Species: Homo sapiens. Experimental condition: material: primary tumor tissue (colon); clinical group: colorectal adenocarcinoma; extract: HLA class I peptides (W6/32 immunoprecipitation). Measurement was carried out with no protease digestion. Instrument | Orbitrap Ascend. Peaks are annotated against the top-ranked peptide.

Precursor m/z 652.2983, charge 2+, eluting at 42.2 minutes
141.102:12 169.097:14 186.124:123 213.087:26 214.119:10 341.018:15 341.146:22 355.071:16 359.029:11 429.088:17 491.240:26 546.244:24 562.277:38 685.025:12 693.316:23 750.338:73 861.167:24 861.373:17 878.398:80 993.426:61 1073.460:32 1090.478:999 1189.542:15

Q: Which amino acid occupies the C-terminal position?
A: Arginine, i.e. R.

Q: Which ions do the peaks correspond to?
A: 491.240 y4; 562.277 y5; 693.316 y6; 750.338 y7; 878.398 y8; 993.426 y9; 1090.478 y10; 1189.542 y11; 214.119 b2; 861.373 y8-NH3; 1073.460 y10-NH3; 186.124 a2; 213.087 PD internal; 341.146 PDQ internal

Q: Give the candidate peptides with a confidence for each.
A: NVPDQGMAGMQR (confidence 99%)

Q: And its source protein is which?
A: Unconventional myosin-If (MYO1F, O00160), residues 1009 to 1020.